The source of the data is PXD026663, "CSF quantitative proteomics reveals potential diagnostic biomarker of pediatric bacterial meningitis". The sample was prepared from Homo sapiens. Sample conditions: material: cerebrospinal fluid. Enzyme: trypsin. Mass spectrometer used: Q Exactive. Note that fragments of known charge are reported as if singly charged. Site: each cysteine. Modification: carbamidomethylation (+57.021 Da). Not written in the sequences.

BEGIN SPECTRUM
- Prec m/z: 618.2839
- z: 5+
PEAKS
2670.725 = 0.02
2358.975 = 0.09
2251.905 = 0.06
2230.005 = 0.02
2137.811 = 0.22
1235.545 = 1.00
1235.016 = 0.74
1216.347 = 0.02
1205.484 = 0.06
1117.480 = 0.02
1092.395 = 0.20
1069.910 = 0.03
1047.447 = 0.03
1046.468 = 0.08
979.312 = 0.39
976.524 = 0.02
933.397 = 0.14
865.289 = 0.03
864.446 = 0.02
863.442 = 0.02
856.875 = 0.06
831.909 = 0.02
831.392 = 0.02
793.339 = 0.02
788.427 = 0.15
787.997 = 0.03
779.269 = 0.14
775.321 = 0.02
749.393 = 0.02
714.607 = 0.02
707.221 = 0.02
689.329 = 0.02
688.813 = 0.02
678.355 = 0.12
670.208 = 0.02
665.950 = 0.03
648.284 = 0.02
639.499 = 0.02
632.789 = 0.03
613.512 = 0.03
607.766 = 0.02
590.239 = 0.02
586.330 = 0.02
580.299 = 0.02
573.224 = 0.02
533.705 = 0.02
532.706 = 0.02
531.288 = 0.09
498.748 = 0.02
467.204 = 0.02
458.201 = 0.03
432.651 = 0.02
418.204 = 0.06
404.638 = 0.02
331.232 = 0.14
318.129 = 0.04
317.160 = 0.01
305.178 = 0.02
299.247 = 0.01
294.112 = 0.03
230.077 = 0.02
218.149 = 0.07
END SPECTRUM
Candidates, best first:
- GERGEDSSEEKHLEEPGETQNAFLNER [strong]
Elemental formula: C126H195N39O52 | Calculated monoisotopic mass: 3086.3813 Da | Precursor mass error: +0.6 ppm | Bonds covered: 7 of 26 | Measured neutral mass: 3086.383 Da
Annotation:
  418.204 y3
  531.288 y4
  678.355 y5
  749.393 y6
  863.442 y7
  856.875 b15(2+)
  665.950 b18(3+)